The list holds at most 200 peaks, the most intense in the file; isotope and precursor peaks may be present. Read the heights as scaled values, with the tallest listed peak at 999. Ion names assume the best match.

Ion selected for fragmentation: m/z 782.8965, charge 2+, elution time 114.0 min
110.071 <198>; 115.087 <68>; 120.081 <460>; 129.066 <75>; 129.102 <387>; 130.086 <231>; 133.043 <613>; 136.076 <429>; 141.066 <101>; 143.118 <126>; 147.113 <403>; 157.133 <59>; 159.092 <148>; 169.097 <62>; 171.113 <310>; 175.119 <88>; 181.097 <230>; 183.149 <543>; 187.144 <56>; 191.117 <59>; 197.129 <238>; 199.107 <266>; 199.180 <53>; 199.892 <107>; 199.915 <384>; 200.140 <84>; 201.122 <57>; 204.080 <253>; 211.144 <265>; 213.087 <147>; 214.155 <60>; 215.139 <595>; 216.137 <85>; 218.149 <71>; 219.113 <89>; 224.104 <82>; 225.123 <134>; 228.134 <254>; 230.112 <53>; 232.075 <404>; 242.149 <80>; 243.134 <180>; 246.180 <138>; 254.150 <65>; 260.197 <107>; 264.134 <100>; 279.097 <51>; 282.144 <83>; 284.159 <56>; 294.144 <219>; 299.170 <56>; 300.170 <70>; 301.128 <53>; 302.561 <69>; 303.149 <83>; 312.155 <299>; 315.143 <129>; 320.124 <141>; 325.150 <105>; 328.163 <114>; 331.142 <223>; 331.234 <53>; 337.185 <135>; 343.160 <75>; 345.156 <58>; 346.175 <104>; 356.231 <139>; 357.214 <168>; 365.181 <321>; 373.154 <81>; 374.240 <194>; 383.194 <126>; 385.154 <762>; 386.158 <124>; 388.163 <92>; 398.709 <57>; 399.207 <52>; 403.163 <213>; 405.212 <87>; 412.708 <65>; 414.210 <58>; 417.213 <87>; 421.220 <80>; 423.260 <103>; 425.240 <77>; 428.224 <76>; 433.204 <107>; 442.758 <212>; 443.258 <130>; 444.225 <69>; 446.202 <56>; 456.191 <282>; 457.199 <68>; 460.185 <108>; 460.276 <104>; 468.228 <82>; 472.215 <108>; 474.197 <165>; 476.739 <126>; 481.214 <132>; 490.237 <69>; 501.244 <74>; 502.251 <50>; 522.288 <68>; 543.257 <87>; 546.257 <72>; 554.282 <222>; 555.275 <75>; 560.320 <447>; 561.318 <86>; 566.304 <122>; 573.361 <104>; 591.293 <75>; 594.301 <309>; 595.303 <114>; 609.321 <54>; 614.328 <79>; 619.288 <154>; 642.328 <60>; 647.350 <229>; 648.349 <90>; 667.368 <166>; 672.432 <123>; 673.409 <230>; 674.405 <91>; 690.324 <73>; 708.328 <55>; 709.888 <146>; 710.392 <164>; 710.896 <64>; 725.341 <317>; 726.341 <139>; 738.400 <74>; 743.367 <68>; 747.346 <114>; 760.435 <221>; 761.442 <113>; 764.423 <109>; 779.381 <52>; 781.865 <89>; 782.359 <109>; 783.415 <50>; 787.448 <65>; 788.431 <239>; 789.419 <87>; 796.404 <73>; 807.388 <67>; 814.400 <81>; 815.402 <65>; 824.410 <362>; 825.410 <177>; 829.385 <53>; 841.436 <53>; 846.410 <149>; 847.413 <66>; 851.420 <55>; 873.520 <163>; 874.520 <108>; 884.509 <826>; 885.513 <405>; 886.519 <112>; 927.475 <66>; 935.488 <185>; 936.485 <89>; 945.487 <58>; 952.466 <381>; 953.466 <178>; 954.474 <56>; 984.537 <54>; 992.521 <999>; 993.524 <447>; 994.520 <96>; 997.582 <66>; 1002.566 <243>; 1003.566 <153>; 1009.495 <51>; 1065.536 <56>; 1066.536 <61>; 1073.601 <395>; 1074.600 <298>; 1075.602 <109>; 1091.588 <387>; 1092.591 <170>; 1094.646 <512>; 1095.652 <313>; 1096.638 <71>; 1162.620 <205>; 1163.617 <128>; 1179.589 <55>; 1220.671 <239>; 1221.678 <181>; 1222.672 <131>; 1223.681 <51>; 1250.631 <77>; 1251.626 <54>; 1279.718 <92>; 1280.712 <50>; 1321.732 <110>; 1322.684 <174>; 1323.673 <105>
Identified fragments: 147.113 = y1, 246.180 = y2, 374.240 = y3, 560.320 = y4, 673.409 = y5, 788.431 = y6, 935.488 = y7, 992.521 = y8, 1091.588 = y9, 1162.620 = y10, 243.134 = b2, 403.163 = b3, 474.197 = b4, 129.102 = y1-H2O, 130.086 = y1-NH3, 356.231 = y3-H2O, 357.214 = y3-NH3, 225.123 = b2-H2O, 385.154 = b3-H2O, 456.191 = b4-H2O, 215.139 = a2, 228.134 = AVG internal, 320.124 = GFD internal, 331.142 = C[Carbamidomethyl]AV internal, 388.163 = C[Carbamidomethyl]AVG internal, 414.210 = WQV internal, 444.225 = IC[Carbamidomethyl]AV internal, 543.257 = DLWQ internal, 120.081 = immonium F, 133.043 = immonium C(cam), 159.092 = immonium W, 386.158 = b3-H2O M+1, 457.199 = b4-H2O M+1, 936.485 = y7 M+1, 993.524 = y8 M+1, 994.520 = y8 M+2, 1092.591 = y9 M+1, 1163.617 = y10 M+1
Proposed peptides: {"EIC[Carbamidomethyl]AVGFDLWQVK": "99%"}
Molecular formula: C72H109N17O20S; Precursor error: +1.9 ppm; Intensity explained: 32%; Backbone bonds with an ion: 11 of 12; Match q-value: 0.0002; Order not fixed by the main ion series: E1-I2
Probably co-isolated: GSPTFAEILSHYLK [z=2] - 260.197 = y2, 343.160 = b4, 423.260 = y3, 647.350 = y5, 760.435 = y6, 873.520 = y7, 1002.566 = y8, 1073.601 = y9, 1220.671 = y10

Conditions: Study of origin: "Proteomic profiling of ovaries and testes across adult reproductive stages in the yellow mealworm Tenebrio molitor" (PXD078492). In terms of species, the sample is from Tenebrio molitor. Recorded for this sample: material: ovary; time: 1 days post-eclosion. The digesting enzyme was trypsin. These are HCD spectra acquired on Q Exactive HF.